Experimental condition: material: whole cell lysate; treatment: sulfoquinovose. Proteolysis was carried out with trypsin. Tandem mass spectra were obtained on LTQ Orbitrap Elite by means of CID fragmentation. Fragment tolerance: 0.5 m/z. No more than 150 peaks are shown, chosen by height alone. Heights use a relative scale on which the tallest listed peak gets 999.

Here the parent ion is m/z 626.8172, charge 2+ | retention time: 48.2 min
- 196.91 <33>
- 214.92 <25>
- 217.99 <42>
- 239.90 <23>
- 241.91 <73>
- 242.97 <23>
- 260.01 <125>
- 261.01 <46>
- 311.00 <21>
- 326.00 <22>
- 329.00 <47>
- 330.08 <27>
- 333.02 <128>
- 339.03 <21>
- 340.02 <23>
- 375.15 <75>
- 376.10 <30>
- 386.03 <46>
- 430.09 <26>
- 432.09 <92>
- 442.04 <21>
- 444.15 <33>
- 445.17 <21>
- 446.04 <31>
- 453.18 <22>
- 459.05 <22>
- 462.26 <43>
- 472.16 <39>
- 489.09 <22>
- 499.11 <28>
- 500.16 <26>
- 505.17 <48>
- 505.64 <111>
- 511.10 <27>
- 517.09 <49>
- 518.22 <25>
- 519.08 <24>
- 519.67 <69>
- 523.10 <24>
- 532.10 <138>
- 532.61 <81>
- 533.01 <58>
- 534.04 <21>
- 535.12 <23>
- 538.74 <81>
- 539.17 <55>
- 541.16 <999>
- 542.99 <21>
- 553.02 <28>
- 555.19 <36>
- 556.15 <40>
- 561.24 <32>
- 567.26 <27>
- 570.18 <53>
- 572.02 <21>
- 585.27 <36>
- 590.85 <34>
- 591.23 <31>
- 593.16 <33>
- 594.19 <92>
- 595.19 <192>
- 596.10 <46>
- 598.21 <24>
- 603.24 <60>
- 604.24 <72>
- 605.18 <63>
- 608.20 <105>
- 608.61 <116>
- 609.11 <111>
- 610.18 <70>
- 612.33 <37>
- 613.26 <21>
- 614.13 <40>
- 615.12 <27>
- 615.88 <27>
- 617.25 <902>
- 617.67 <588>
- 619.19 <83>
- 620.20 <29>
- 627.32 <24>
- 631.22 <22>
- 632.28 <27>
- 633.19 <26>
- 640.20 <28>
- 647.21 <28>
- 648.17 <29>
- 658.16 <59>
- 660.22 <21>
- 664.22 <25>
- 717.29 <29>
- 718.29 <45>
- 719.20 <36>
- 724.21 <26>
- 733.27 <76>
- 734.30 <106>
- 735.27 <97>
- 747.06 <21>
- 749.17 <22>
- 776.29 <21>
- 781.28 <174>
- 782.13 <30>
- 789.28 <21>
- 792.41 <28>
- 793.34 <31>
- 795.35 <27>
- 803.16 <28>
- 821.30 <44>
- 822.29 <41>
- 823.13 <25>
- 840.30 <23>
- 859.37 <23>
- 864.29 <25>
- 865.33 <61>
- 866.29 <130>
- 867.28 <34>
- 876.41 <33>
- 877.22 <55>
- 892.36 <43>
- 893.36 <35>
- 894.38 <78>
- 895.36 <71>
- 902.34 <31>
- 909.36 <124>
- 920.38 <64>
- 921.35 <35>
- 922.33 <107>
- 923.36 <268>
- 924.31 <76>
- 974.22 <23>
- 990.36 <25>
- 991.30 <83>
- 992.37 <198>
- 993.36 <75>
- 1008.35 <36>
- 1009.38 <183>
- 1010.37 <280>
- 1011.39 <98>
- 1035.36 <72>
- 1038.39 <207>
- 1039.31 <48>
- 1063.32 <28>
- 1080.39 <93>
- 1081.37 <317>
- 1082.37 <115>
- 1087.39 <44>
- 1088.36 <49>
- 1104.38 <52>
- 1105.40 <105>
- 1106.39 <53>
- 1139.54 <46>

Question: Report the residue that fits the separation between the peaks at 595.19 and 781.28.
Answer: The gap equals 186.09 and corresponds to tryptophan (W), which has a residue mass of 186.08.

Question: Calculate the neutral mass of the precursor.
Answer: 1251.620 Da, the result of (m/z minus 1.00728) times 2.

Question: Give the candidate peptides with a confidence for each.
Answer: LTEQWYVDAK (prob. 90%)

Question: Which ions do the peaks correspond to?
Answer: 217.99 -> y2; 333.02 -> y3; 432.09 -> y4; 444.15 -> a4; 472.16 -> b4; 595.19 -> y5; 596.10 -> y5 M+1; 617.67 -> p-H2O++; 640.20 -> b5-H2O; 658.16 -> b5; 781.28 -> y6; 782.13 -> y6 M+1; 821.30 -> b6; 902.34 -> b7-H2O; 909.36 -> y7; 920.38 -> b7; 921.35 -> b7 M+1; 1035.36 -> b8; 1038.39 -> y8; 1039.31 -> y8 M+1; 1139.54 -> y9

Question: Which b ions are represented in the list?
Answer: b4, b5, b6, b7 and b8.

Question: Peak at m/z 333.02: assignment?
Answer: m/z 333.02 corresponds to y3, i.e. the last 3 residues (DAK), charge 1+.

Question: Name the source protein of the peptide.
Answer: Valine--tRNA ligase (valS, A0A154IA28, Rhizobium leguminosarum), residues 395 to 404; number of other genes with the same peptide: 1.

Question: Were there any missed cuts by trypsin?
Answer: It has none.